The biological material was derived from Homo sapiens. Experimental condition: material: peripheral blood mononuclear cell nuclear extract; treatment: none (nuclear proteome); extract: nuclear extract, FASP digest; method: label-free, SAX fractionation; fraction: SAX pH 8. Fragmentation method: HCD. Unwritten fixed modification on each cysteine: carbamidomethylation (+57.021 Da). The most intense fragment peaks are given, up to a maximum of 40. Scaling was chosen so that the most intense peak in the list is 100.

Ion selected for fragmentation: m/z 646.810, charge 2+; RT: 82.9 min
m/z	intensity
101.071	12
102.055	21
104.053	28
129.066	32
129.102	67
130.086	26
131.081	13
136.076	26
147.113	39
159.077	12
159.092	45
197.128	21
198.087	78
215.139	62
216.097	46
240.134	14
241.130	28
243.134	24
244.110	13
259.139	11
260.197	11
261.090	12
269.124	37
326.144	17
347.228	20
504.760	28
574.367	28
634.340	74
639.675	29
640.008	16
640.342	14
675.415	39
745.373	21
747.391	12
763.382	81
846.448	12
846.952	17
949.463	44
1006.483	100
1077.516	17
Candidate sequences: {"AGSAGWEGTESLK": "99%"}
Calculated monoisotopic mass: 1291.6044 Da
Matched intensity: 66%
Source protein: Protein Red (IK, Q13123)
Protein positions: 415-427
Protein's organism: Homo sapiens
Observed mass: 1291.605 Da
Stretches of unproven order: A1-G2, G8-E10
Fragment ions:
a2: 101.07
immonium E: 102.06
b2: 129.07
y1-H2O: 129.10
y1-NH3: 130.09
internal SA-CO: 131.08
y1: 147.11
internal SA: 159.08
immonium W: 159.09
b3-H2O: 198.09
b3: 216.10
internal GW: 244.11
y2: 260.20
b4-H2O: 269.12
b5-H2O: 326.14
y3: 347.23
y6: 634.34
y7-H2O: 745.37
y7: 763.38
y8: 949.46
y9: 1006.48
y10: 1077.52